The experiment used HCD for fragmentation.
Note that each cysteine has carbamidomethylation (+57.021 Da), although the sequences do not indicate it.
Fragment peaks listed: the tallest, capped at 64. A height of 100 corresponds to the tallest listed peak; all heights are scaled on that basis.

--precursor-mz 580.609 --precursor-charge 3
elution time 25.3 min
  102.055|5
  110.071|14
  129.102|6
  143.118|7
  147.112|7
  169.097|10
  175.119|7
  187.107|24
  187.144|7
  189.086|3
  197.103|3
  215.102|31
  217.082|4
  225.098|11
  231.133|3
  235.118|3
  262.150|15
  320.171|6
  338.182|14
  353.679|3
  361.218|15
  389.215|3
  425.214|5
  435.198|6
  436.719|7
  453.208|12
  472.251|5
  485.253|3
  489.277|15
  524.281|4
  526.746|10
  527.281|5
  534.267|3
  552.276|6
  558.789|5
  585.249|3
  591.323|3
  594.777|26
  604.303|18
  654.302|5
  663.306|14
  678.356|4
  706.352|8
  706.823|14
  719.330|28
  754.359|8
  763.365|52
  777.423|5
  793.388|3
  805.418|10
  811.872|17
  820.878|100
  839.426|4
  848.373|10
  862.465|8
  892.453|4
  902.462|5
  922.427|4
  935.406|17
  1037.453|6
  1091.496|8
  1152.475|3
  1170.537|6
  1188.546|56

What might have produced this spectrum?
VDLSHPGVSEDDQVSR (confidence 0.99)

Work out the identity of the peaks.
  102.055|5 imm(E)
  110.071|14 imm(H)
  129.102|6 unknown
  143.118|7 unknown
  147.112|7 unknown
  169.097|10 unknown
  175.119|7 y(1)
  187.107|24 a(2)
  187.144|7 unknown
  189.086|3 int. SE-CO
  197.103|3 int. SH-CO
  215.102|31 b(2)
  217.082|4 int. SE
  225.098|11 int. SH
  231.133|3 unknown
  235.118|3 int. HP
  262.150|15 y(2)
  320.171|6 int. LSH-H2O
  338.182|14 int. LSH
  353.679|3 b(7)^2
  361.218|15 y(3)
  389.215|3 unknown
  425.214|5 unknown
  435.198|6 unknown
  436.719|7 unknown
  453.208|12 int. DLSH
  472.251|5 y(4)-NH3
  485.253|3 unknown
  489.277|15 y(4)
  524.281|4 a(5)
  526.746|10 unknown
  527.281|5 unknown
  534.267|3 b(5)-H2O
  552.276|6 b(5)
  558.789|5 unknown
  585.249|3 int. PGVSED
  591.323|3 unknown
  594.777|26 y(11)^2
  604.303|18 y(5)
  654.302|5 y(12)-H2O^2
  663.306|14 y(12)^2
  678.356|4 a(7)
  706.352|8 b(7)
  706.823|14 y(13)^2
  719.330|28 y(6)
  754.359|8 y(14)-H2O^2
  763.365|52 y(14)^2
  777.423|5 a(8)
  793.388|3 unknown
  805.418|10 b(8)
  811.872|17 y(15)-H2O^2
  820.878|100 y(15)^2
  839.426|4 unknown
  848.373|10 y(7)
  862.465|8 unknown
  892.453|4 b(9)
  902.462|5 unknown
  922.427|4 unknown
  935.406|17 y(8)
  1037.453|6 unknown
  1091.496|8 y(10)
  1152.475|3 unknown
  1170.537|6 y(11)-H2O
  1188.546|56 y(11)

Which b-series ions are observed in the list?
b2, b5, b7, b8 and b9.

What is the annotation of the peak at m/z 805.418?
Identity of m/z 805.418: b(8) - the first 8 residues (VDLSHPGV), charge 1+.

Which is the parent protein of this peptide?
UDP-glucose 6-dehydrogenase (UGDH, O60701), residues 378 to 393.

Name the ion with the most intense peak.
m/z 820.878 is labelled y(15)^2, which refers to the last 15 residues (DLSHPGVSEDDQVSR), charge 2+.